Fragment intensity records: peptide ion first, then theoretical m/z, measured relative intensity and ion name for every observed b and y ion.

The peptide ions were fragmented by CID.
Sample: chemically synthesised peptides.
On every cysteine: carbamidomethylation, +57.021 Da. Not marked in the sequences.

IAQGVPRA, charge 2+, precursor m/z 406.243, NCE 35
185.128	15	b2
246.156	4	y2
313.187	31	b3
314.182	100	y6^2+
343.209	45	y3
349.701	16	y7^2+
361.719	4	b7^2+
370.208	8	b4
442.277	7	y4
469.277	20	b5
499.299	66	y5
627.357	26	y6
698.394	7	y7

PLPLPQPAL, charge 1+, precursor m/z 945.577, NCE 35
300.192	22	y3
308.197	4	b3
421.281	7	b4
518.334	2	b5
525.303	87	y5
638.387	3	y6
646.392	27	b6
735.440	100	y7
743.445	1	b7
814.482	25	b8
848.524	4	y8

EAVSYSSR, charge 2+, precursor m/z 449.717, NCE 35
175.119	2	y1
201.087	7	b2
262.151	11	y2
300.155	8	b3
349.183	100	y3
387.187	2	b4
512.246	44	y4
550.251	2	b5
599.278	62	y5
698.347	9	y6

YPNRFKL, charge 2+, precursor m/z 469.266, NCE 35
260.197	4	y2
261.123	6	b2
339.208	4	y5^2+
339.672	3	b5^2+
387.735	71	y6^2+
403.719	100	b6^2+
407.265	3	y3
531.267	5	b4
563.366	3	y4
677.409	16	y5
678.336	14	b5
774.462	12	y6
806.431	4	b6

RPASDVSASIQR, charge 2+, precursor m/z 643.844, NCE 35
254.161	7	b2
325.198	7	b3
412.230	4	b4
438.233	4	y8^2+
503.294	4	y4
527.257	100	b5
565.794	7	y11^2+
626.326	63	b6
661.363	4	y6
713.358	4	b7
760.431	74	y7
784.395	11	b8
871.427	11	b9
875.458	4	y8
962.490	7	y9
984.511	15	b10
1033.527	7	y10
1112.569	19	b11
1130.580	33	y11

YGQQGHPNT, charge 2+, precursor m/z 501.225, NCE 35
221.092	26	b2
327.154	6	y6^2+
331.161	77	y3
336.148	6	b6^2+
349.151	28	b3
391.183	43	y7^2+
419.694	11	y8^2+
441.696	98	b8^2+
468.220	19	y4
477.209	81	b4
525.242	96	y5
653.300	40	y6
671.290	100	b6
838.380	11	y8
882.385	6	b8